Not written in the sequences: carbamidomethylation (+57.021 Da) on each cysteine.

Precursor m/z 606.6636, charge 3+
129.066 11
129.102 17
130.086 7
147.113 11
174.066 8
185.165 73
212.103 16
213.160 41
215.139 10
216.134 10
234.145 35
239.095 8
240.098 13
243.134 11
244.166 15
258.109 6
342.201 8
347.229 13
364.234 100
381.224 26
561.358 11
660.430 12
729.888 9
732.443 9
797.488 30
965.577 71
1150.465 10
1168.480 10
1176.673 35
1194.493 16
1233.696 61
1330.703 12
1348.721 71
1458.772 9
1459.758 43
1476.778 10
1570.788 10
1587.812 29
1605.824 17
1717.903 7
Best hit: VLEQN[Deamidated]GPNPAHVTLISK (95%)
Formula: C80H132N22O26
Theoretical neutral mass: 1816.9683 Da
Mass error: +0.4 ppm
Backbone bonds with an ion: 12 of 16
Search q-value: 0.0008
Protein match: Phosphate/phosphite/phosphonate ABC transporter, periplasmic binding protein (NCAV_0018, A0A2K5ANJ4)
Protein positions: 240-256
Organism: Candidatus Nitrosocaldus
Order not fixed by the main ion series: V1-L2, P7-N8, P9-A10, T13-L14
Peak identities: y1 at 147.113, y2 at 234.145, y3 at 347.229, y5 at 561.358, y6 at 660.430, y7 at 797.488, y9 at 965.577, y11 at 1176.673, y12 at 1233.696, y13 at 1348.721, y14 at 1476.778, y15 at 1605.824, b2 at 213.160, b3 at 342.201, y1-H2O at 129.102, y1-NH3 at 130.086, y2-H2O at 216.134, y13-H2O at 1330.703, y14-H2O at 1458.772, y14-NH3 at 1459.758, y14-H2O^2 at 729.888, y15-H2O at 1587.812, a2 at 185.165, internal PN at 212.103, internal TL at 215.139, internal EQ-H2O at 240.098, internal LE at 243.134, internal EQ at 258.109

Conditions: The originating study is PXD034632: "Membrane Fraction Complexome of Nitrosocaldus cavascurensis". The biological material was derived from Candidatus Nitrosocaldus cavascurensis. Experimental condition: material: cell membrane fraction; medium: freshwater medium with 1 mM ammonium chloride and 1 mM pyruvate; setting: bioreactor batch culture at 68 °C, pH 7.0; extract: n-dodecyl-beta-D-maltoside solubilized membrane proteins, blue-native PAGE gel bands. Enzyme: trypsin. Mass spectrometer: Q Exactive HF. Multiply charged fragments may be listed at their singly charged m/z, since the data were charge-deconvoluted.